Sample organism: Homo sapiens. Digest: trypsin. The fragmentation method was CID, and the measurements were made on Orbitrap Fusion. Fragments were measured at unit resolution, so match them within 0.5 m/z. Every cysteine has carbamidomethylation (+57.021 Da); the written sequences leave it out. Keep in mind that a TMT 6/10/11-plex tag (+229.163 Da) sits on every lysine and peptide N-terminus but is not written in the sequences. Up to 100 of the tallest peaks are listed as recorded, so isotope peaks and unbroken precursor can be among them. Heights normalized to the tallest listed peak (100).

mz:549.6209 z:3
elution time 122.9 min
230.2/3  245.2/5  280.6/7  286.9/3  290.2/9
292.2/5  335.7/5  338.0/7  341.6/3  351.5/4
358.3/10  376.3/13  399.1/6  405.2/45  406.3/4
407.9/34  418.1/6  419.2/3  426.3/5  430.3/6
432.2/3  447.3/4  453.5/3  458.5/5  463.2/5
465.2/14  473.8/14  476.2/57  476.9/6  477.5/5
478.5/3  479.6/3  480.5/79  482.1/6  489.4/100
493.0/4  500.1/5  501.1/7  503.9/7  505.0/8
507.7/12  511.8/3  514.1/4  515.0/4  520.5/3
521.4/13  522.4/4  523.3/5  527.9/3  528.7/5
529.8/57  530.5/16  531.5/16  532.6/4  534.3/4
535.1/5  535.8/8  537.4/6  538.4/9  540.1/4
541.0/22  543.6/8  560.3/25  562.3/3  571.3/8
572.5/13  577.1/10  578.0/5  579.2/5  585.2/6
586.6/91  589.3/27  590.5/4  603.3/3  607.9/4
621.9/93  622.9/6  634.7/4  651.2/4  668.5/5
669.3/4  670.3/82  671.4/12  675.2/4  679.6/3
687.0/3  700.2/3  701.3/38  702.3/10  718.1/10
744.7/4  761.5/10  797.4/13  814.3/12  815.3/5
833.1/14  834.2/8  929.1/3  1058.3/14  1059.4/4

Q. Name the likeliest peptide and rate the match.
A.
  SIAAELDELADDR | 99%

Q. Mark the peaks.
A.
| m/z | ion |
|---|---|
| 621.9 | b10++ |
| 586.6 | b9++ |
| 670.3 | b11-H2O++ |
| 529.8 | b8++ |
| 476.2 | y4+ |
| 405.2 | y3+ |
| 701.3 | b5+ |
| 407.9 | b6++ |
| 589.3 | y5+ |
| 473.8 | y8++ |
| 833.1 | y7+ |
| 572.5 | b4+ |
| 814.3 | b6+ |
| 702.3 | b5+ 13C |
| 718.1 | y6+ |
| 290.2 | y2+ |
| 538.4 | y9++ |
| 834.2 | y7+ 13C |
| 430.3 | b2+ |
| 406.3 | y3+ 13C |

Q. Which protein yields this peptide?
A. Syntaxin-16 (STX16, O14662), residues 41 to 53.

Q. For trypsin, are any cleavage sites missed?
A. Zero missed sites.

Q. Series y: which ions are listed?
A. y2, y3, y4, y5, y6, y7, y8 and y9.